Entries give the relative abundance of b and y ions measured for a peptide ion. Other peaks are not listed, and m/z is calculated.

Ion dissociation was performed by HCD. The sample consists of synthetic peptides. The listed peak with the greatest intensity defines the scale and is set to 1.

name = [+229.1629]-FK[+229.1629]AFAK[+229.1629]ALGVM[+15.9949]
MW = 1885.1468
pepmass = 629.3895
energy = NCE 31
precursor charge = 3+
Ion m/z	Relative intensity	Ion
861.058	0.67	b10++
811.523	0.67	b9++
783.013	0.73	b8++
755.465	0.10	y10++
726.471	0.40	b7++
690.952	0.33	b6++
512.323	0.23	b5++
476.805	0.40	b4++
435.227	0.13	y4
403.270	0.27	b3++
377.239	0.10	b1
367.752	0.27	b2++
322.143	0.17	y3
265.122	0.17	y2
166.053	1.00	y1

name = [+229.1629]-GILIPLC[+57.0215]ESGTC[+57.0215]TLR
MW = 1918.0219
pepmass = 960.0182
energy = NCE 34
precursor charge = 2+
Ion m/z	Relative intensity	Ion
1744.917	0.01	b14
1632.845	0.02	y14
1519.761	0.10	y13
1406.677	0.12	y12
1293.593	0.94	y11
1196.540	0.03	y10
1125.654	0.02	b8
1083.456	0.05	y9
996.611	0.01	b7
923.425	0.04	y8
836.581	0.05	b6
794.383	0.11	y7
723.497	0.01	b5
707.350	0.03	y6
647.300	0.03	y11++
626.444	0.90	b4
549.281	0.01	y4
513.360	1.00	b3
400.276	0.41	b2
389.251	0.01	y3
288.203	0.02	y2
287.192	0.16	b1
175.119	0.10	y1

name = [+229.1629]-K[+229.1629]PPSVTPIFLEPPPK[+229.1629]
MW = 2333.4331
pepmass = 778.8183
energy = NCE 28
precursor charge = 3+
Ion m/z	Relative intensity	Ion
1668.014	0.02	b11
1278.819	0.01	b8
1068.682	0.07	b6
1056.629	0.02	y7
967.634	0.02	b5
909.561	0.03	y6
883.037	0.03	b12++
874.513	0.02	y14++
834.510	0.66	b11++
796.477	0.07	y5
769.989	0.35	b10++
713.447	0.50	b9++
667.434	1.00	y4
639.913	0.42	b8++
633.887	0.01	y9++
587.428	0.12	b1
583.371	0.02	b7++
570.381	0.23	y3
534.845	0.23	b6++
484.321	0.04	b5++
473.328	0.17	y2
434.786	0.01	b4++
376.276	0.06	y1
334.221	0.70	y4++
285.694	0.17	y3++
237.168	0.02	y2++

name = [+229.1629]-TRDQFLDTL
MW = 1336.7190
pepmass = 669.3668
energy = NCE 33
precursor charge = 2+
Ion m/z	Relative intensity	Ion
1105.584	0.04	b7
990.557	0.02	b6
877.473	0.02	b5
736.388	0.01	y6
603.819	0.16	b8++
602.346	0.07	b3
553.296	1.00	b7++
495.782	0.09	b6++
439.240	0.05	b5++
365.706	0.03	b4++
348.177	0.01	y3
233.150	0.07	y2
132.102	0.02	y1

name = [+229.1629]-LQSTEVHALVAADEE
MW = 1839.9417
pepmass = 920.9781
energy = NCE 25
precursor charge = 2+
Ion m/z	Relative intensity	Ion
1378.789	0.01	b11
1307.752	0.05	b10
1208.684	0.09	b9
1095.600	0.09	b8
1053.521	0.02	y10
1024.562	0.11	b7
954.453	0.05	y9
887.504	0.13	b6
847.452	0.50	b14++
817.394	0.03	y8
788.435	0.09	b5
782.930	0.59	b13++
746.357	0.05	y7
725.417	0.33	b12++
689.898	0.71	b11++
654.380	1.00	b10++
633.273	0.08	y6
604.845	0.84	b9++
548.303	0.59	b8++
534.204	0.10	y5
512.785	0.16	b7++
471.313	0.02	b2
463.167	0.02	y4
392.130	0.01	y3
343.254	0.02	b1
277.103	0.01	y2

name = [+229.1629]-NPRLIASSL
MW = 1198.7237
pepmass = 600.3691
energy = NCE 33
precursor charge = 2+
Ion m/z	Relative intensity	Ion
1068.636	0.04	b8
981.604	0.07	b7
894.572	0.07	b6
856.525	0.38	y8
823.535	0.04	b5
603.371	0.02	y6
597.367	0.05	b3
534.822	1.00	b8++
491.306	0.52	b7++
490.287	0.02	y5
447.790	0.37	b6++
412.271	0.28	b5++
377.203	0.06	y4
355.729	0.16	b4++
344.213	0.98	b1
306.166	0.21	y3
219.134	0.72	y2
132.102	0.24	y1

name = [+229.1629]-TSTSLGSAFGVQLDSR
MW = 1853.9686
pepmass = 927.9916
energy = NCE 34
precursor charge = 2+
Ion m/z	Relative intensity	Ion
1593.832	0.10	b14
1524.765	0.06	y15
1478.805	0.01	b13
1437.733	0.04	y14
1365.721	0.04	b12
1336.686	0.06	y13
1249.654	0.05	y12
1237.663	0.08	b11
1138.594	0.08	b10
1136.569	0.13	y11
1081.573	0.07	b9
1079.548	0.03	y10
992.516	0.03	y9
934.504	0.11	b8
921.479	0.05	y8
863.467	0.08	b7
776.435	0.06	b6
774.410	0.05	y7
719.414	0.12	b5
717.389	0.01	y6
618.321	0.04	y5
606.330	0.15	b4
519.298	0.09	b3
490.262	0.03	y4
418.250	0.10	b2
377.178	0.05	y3
331.218	0.16	b1
262.151	1.00	y2
175.119	0.10	y1

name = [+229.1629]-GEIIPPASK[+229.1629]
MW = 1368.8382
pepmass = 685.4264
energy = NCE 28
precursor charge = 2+
Ion m/z	Relative intensity	Ion
994.577	0.01	b8
954.619	0.03	y7
907.545	0.02	b7
841.534	0.09	y6
739.455	0.02	b5
728.450	1.00	y5
642.402	0.83	b4
631.398	0.07	y4
534.345	0.02	y3
529.318	0.24	b3
463.308	0.03	y2
416.234	0.12	b2
376.276	0.04	y1
364.729	0.05	y5++
287.192	0.02	b1

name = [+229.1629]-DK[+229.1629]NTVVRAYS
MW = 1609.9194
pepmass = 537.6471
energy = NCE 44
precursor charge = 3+
Ion m/z	Relative intensity	Ion
1016.614	0.02	b5
917.546	0.02	b4
909.479	0.04	y8
795.436	0.06	y7
694.388	0.08	y6
633.872	0.15	y9++
595.320	0.09	y5
558.345	0.32	b6++
508.811	0.74	b5++
496.251	0.06	y4
459.276	1.00	b4++
408.753	0.32	b3++
351.731	0.14	b2++
345.197	0.48	b1
269.113	0.09	y2
106.050	0.16	y1

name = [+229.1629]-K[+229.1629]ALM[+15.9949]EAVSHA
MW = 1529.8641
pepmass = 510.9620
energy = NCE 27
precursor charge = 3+
Ion m/z	Relative intensity	Ion
652.886	1.00	b8++
609.370	0.60	b7++
559.836	0.36	b6++
524.317	0.18	b5++
484.251	0.02	y5
459.796	0.04	b4++
413.214	0.02	y4
386.278	0.07	b3++
329.736	0.03	b2++
314.146	0.21	y3
294.218	0.05	b1++
227.114	0.38	y2